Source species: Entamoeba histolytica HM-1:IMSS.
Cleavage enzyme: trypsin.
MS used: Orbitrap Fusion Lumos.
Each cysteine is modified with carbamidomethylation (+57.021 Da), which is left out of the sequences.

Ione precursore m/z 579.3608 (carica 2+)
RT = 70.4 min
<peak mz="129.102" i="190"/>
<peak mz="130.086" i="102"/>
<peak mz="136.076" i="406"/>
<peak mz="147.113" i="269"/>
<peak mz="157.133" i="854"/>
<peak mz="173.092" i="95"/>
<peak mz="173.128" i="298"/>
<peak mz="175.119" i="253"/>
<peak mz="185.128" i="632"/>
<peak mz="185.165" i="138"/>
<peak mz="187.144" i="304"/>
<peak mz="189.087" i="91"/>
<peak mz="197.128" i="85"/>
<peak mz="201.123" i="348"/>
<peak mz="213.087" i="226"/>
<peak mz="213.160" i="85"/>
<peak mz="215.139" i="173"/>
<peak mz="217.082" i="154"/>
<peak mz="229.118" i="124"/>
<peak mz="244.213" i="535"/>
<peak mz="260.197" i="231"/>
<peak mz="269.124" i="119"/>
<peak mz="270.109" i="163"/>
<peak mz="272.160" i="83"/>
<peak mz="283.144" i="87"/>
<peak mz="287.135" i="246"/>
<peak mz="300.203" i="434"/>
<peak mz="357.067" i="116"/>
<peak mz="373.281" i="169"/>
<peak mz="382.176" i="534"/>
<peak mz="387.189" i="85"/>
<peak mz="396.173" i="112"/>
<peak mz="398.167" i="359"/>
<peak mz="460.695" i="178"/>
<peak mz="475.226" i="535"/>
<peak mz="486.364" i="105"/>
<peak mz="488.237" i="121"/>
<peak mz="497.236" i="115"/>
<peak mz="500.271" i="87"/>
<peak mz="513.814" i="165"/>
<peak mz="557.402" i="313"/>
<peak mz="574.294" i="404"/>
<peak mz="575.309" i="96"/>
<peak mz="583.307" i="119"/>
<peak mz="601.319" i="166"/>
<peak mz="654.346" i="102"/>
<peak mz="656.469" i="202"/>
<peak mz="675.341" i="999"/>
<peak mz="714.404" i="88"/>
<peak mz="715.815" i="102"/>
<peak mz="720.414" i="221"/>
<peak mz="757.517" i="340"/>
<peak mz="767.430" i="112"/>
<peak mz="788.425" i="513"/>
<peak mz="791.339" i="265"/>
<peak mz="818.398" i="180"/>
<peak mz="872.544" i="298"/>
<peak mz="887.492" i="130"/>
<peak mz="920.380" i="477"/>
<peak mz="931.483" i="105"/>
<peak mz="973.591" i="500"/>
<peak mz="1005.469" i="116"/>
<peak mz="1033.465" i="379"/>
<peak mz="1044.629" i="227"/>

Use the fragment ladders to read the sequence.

With m/z 579.3608 and charge 2+, the precursor has a neutral mass of 1156.707 Da.

In the y series, reading runs from the C-terminus and begins at water plus a proton (19.018):
y1 147.113: +128.095 = K
y2 260.197: +113.084 = L/I
y3 373.281: +113.084 = L/I
y4 486.364: +113.083 = L/I
y5 557.402: +71.038 = A
y6 656.469: +99.067 = V
y7 757.517: +101.048 = T
y8 872.544: +115.027 = D
y9 973.591: +101.047 = T
y10 1044.629: +71.038 = A
How far from the last y ion to MH+? 113.09 = L/I

b fragments, read from the N-terminus, starting with one proton (1.007):
b2 185.128: +184.121 = a gap (could be A + L/I, in either order)
b(n) 601.319: +416.191 = an unread stretch

The matched peptide is LATDTVALILK, calculated mass 1156.707 Da. Telling L from I takes more than these masses.

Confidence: very strong
Explained peaks: {"y1-18": 129.102, "y1-17": 130.086, "y1": 147.113, "a2": 157.133, "b2": 185.128, "y2": 260.197, "internal-TVA": 272.160, "y3": 373.281, "internal-DTVA": 387.189, "y4": 486.364, "y10-18^2": 513.814, "y5": 557.402, "b6-18": 583.307, "b6": 601.319, "b7-18": 654.346, "y6": 656.469, "y7": 757.517, "b8-18": 767.430, "y8": 872.544, "y9": 973.591, "y10": 1044.629}